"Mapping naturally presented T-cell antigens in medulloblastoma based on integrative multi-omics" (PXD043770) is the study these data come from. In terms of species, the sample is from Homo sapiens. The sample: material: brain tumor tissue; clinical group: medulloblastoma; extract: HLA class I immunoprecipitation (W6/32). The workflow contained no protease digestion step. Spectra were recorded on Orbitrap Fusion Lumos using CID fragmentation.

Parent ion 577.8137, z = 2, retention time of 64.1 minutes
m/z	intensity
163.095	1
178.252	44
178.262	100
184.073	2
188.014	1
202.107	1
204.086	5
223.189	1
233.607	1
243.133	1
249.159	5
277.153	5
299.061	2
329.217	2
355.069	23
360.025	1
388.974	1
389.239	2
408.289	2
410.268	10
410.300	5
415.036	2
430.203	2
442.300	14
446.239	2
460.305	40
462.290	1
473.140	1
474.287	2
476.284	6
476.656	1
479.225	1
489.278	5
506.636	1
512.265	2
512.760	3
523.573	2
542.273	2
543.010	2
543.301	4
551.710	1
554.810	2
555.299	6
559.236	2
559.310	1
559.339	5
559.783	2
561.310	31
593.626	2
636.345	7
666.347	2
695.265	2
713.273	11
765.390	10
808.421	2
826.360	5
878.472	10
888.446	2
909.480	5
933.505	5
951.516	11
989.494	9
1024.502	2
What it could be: {"YLIEFSRNL": "90%"}
Mods: none
Elemental formula: C54H83N13O15
Monoisotopic mass: 1153.6132 Da
Matched intensity: 12%
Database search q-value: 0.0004
Source protein: Cingulin-like protein 1 (CGNL1, Q0VF96)
Location: 403-411
Measured neutral mass: 1153.613 Da
Stretches of unproven order: Y1-L2, S6-R7
Identified fragments:
m/z 489.278: y4
m/z 636.345: y5
m/z 765.390: y6
m/z 878.472: y7
m/z 277.153: b2
m/z 666.347: b5
m/z 909.480: b7
m/z 512.265: b8++
m/z 446.239: b7-H2O++
m/z 249.159: a2